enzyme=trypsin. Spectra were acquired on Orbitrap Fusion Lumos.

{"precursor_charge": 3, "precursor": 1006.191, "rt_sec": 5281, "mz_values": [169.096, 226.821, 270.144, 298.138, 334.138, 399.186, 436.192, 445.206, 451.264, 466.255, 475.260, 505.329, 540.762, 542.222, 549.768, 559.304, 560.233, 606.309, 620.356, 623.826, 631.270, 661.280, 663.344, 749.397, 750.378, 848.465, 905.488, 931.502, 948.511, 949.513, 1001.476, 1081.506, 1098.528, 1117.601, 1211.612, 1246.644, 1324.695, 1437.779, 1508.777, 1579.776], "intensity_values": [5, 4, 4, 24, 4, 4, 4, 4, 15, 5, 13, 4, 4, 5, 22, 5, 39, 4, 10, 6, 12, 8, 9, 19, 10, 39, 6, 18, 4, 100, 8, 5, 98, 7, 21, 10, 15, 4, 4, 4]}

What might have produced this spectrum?
[TMTpro]-SIDEVTPAEFDALLLPGGHSPDYLR
Probability correct: 99%

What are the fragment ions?
m/z 169.096: internal PA
m/z 270.144: internal TPA
m/z 298.138: internal PAE
m/z 334.138: internal FDA
m/z 399.186: internal TPAE
m/z 436.192: internal PGGHS
m/z 445.206: internal PAEF
m/z 451.264: y3
m/z 505.329: b2
m/z 540.762: y10-H2O^2
m/z 549.768: y10^2
m/z 560.233: internal PAEFD
m/z 606.309: y11^2
m/z 620.356: b3
m/z 631.270: internal PAEFDA
m/z 663.344: y5
m/z 749.397: b4
m/z 750.378: y6
m/z 848.465: b5
m/z 931.502: b6-H2O
m/z 949.513: b6
m/z 1001.476: y9
m/z 1081.506: y10-NH3
m/z 1098.528: y10
m/z 1117.601: b8
m/z 1211.612: y11
m/z 1246.644: b9
m/z 1324.695: y12
m/z 1437.779: y13
m/z 1508.777: precursor^2
m/z 1579.776: b12